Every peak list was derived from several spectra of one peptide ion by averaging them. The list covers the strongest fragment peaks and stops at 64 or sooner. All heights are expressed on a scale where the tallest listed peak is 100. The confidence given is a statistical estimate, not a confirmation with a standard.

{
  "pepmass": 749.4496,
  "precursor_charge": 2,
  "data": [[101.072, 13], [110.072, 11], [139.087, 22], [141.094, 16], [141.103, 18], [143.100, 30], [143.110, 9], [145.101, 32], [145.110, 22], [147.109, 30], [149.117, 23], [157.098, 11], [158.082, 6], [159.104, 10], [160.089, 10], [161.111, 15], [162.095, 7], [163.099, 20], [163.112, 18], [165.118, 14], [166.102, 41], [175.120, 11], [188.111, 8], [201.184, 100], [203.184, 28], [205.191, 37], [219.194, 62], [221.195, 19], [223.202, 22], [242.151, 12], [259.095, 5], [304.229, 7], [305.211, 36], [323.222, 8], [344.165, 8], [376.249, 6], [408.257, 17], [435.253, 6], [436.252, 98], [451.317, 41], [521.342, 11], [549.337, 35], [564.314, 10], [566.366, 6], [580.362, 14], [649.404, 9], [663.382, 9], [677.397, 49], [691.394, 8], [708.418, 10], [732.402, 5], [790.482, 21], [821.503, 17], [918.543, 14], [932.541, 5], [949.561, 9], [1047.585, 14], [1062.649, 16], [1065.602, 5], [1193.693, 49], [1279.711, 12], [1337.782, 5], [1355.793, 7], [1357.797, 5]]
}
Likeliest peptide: (itraq8)-MLQLQEK(itraq8)
Confidence: very high, 99%
Runners-up: nothing close
Modified residues: an iTRAQ 8-plex tag on the N-terminus and an iTRAQ 8-plex tag on K7; Monoisotopic mass: 1496.8846 Da; Bonds covered: 6 of 6; Protein's organism: Escherichia coli
Explained peaks: b1 436.252 | b3 677.397 | y1 451.317 | whole tag 305.211 | b2 549.337 | b4 790.482 | a1 408.257 | y4 821.503 | y6 1062.649 | b5 918.543 | y2 580.362 | b6 1047.585 | imm. Q 101.072 | a2 521.342 | y3 708.418 | y5 949.561 | a3 649.404 | y3-NH3 691.394 | y5-NH3 932.541

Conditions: Taxon: Escherichia coli. The peptide ions were fragmented by HCD.